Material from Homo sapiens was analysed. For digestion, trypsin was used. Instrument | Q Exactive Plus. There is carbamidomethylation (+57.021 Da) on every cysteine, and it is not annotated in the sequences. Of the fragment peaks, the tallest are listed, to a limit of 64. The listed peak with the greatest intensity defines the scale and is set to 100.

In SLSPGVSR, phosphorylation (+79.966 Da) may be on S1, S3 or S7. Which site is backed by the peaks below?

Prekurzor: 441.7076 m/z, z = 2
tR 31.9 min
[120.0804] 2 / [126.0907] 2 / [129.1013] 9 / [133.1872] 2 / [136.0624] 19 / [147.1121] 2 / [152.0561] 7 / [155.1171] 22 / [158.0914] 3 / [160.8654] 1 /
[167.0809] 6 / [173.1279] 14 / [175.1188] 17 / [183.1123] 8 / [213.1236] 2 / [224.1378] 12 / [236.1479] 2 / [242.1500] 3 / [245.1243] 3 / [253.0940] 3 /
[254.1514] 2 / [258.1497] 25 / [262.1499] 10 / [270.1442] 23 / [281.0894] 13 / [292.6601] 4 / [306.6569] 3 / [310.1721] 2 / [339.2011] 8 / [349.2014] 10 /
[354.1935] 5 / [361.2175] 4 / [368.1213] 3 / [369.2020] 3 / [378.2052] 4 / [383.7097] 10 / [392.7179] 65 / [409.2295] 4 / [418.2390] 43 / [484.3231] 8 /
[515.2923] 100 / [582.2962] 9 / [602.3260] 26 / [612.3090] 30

The site that agrees with b2 at 281.0894 and y6 at 602.3260 is S1 and not S3. ion(s): y4 at 418.2390, y5 at 515.2923 and y6 at 602.3260 | fits: S1 | does not fit: S7. The location is S1: S(ph)LSPGVSR.

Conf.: fairly confident, 95%
Alternative assignments: SLS(ph)PGVSR - doubtful, 5%
Annotated peaks, assuming the first:
175.1188,y1
262.1499,y2
361.2175,y3
418.2390,y4
515.2923,y5
258.1497,y5 2+
602.3260,y6
281.0894,b2
368.1213,b3
158.0914,y1-NH3
245.1243,y2-NH3
292.6601,y6-H2O 2+
349.2014,y7-H2O 2+
183.1123,b2-H3PO4
270.1442,b3-H3PO4
253.0940,a2
392.7179,precursor-H3PO4 2+
254.1514,internal PGV